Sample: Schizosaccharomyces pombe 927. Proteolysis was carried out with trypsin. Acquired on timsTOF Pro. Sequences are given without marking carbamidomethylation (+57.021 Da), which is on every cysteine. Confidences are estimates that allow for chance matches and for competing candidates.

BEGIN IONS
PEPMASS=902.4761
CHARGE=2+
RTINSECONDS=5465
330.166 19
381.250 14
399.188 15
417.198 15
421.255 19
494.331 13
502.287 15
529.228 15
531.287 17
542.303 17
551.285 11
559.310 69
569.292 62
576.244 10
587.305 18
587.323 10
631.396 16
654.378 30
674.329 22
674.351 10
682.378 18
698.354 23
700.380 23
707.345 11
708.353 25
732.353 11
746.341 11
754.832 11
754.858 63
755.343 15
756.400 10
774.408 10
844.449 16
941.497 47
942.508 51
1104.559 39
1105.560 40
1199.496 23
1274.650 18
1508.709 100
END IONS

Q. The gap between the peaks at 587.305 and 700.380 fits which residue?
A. The gap amounts to 113.075; the matching residue is leucine or isoleucine (L/I) at residue mass 113.084.

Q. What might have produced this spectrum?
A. SISELGIYPAVDPLDSK (confidence 99%)

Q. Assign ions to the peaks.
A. 330.166: internal ISE | 399.188: b4-H2O | 417.198: b4 | 559.310: y5 | 569.292: b6-H2O | 587.305: b6 | 674.329: y6 | 682.378: b7-H2O | 700.380: b7 | 844.449: y8 | 941.497: y9 | 942.508: b9-H2O | 1104.559: y10 | 1105.560: y10 isotope | 1274.650: y12

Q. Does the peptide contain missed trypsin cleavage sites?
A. Missed sites: 0.

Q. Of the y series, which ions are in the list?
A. y5, y6, y8, y9, y10 and y12.

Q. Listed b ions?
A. b4, b6 and b7.

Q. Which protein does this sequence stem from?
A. ATP synthase subunit beta, mitochondrial (atp2, P22068), residues 384 to 400.